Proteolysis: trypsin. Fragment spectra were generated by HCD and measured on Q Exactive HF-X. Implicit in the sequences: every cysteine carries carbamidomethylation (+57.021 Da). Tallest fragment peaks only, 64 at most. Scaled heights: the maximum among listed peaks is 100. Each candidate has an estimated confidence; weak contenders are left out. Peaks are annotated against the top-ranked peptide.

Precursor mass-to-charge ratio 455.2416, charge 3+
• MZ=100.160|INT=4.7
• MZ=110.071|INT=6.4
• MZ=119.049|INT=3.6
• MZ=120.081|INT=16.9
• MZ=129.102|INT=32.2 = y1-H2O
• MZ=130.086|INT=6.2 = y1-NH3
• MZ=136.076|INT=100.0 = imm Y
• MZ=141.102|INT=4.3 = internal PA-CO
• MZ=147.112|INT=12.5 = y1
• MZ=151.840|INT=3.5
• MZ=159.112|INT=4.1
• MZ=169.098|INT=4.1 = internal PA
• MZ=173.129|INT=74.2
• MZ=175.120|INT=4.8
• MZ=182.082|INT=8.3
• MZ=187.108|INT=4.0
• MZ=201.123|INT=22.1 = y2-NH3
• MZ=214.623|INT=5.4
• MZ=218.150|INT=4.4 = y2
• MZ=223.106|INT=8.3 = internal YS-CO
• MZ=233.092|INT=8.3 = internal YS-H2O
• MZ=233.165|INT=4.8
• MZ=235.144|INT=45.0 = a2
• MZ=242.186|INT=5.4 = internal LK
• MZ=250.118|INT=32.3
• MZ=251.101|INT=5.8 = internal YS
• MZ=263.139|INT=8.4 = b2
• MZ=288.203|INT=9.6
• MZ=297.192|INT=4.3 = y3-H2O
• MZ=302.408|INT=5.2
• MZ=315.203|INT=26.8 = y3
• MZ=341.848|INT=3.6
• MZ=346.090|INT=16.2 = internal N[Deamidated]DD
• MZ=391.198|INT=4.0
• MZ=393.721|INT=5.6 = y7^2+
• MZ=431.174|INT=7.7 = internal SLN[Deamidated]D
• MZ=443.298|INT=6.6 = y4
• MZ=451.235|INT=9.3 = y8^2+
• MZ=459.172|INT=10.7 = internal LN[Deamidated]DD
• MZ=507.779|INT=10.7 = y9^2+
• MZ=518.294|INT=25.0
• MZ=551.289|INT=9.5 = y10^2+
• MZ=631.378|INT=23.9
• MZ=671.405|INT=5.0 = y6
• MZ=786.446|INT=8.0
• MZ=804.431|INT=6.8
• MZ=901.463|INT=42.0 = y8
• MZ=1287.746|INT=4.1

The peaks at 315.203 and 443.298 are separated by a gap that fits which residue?
The two peaks differ by 128.095; this matches lysine (K), residue mass 128.095.

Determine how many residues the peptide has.
12 residues in total.

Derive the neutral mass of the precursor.
1362.703 Da; that is (m/z − 1.00728) times 3.

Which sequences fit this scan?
{"VYSLN[Deamidated]DDLKPAK": "99%"}

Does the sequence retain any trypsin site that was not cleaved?
Zero missed sites.

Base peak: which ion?
The ion imm Y accounts for m/z 136.076: the immonium ion of tyrosine.

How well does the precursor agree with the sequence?
The theoretical value, m/z 455.2416, yields a relative error of -0.1 ppm.